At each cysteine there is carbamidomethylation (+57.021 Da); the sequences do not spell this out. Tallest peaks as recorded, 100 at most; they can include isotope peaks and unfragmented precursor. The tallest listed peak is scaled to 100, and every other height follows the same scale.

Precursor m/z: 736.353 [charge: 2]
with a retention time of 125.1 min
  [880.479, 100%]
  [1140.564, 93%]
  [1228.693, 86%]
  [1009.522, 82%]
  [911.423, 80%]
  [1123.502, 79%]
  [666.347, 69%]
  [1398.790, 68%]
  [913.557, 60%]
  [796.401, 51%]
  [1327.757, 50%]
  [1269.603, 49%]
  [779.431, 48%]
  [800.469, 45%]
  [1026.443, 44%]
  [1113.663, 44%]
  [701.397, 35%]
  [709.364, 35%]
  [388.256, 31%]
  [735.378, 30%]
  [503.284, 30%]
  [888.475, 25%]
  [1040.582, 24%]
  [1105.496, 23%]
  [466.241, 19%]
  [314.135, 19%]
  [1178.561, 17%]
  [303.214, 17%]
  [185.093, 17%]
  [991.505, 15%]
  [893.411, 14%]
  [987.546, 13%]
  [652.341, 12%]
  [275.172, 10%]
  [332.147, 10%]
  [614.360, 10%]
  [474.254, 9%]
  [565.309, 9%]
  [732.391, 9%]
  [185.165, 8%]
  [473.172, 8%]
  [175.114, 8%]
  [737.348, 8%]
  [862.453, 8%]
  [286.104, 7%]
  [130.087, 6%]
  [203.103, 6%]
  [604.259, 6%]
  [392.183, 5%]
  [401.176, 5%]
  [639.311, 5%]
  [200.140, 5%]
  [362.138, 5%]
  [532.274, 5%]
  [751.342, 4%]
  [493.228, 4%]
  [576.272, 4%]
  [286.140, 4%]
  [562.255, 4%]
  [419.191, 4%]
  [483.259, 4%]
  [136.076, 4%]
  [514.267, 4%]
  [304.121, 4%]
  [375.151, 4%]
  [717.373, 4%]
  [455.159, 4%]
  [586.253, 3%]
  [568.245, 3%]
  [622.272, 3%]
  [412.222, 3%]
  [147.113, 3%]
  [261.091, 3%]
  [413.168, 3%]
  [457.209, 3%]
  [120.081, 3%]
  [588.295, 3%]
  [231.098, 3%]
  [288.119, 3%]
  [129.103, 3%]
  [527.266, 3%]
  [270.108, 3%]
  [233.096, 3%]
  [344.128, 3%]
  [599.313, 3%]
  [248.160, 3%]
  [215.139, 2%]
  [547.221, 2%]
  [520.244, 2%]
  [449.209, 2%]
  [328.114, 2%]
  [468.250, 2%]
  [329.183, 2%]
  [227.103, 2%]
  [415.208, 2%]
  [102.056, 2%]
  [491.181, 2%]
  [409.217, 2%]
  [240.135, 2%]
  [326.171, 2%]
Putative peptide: TTEMETLYDLGAK (confidence 99%)
Modifications: none
Elemental formula: C63H102N14O24S
Monoisotopic mass: 1470.6912 Da
Share of listed intensity explained: 36%
Cleavages seen: 10 of 12
From protein: RuvB-like helicase (BN1205_082720, B9PTV9)
Location: 173-185
Protein's organism: Toxoplasma gondii
Neutral mass: 1470.691 Da
Order not shown by the fragments: G11-A12
What each peak is: 147.113: y1, 275.172: y3, 388.256: y4, 503.284: y5, 666.347: y6, 779.431: y7, 880.479: y8, 1009.522: y9, 1140.564: y10, 1269.603: y11, 203.103: b2, 332.147: b3, 129.103: y1-18, 130.087: y1-17, 200.140: y2-18, 991.505: y9-18, 185.093: b2-18, 314.135: b3-18, 286.140: int DLG, 344.128: int TEM-18, 362.138: int TEM, 392.183: int LYD, 491.181: int TEME, 493.228: int TLYD, 102.056: E immonium, 136.076: Y immonium

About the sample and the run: The study covers Homo sapiens and Toxoplasma gondii RH. Sample details: strain: RH AP2XII-1 mAID / AP2XI-2 mAID; material: infected human foreskin fibroblast cells; genotype: AP2XII-1 and AP2XI-2 conditional double knockdown (auxin-inducible degron); treatment: indole-3-acetic acid (AP2 depletion); time: 48 h; medium: DMEM with 10% fetal bovine serum. enzyme=trypsin. Source instrument: Q Exactive HF.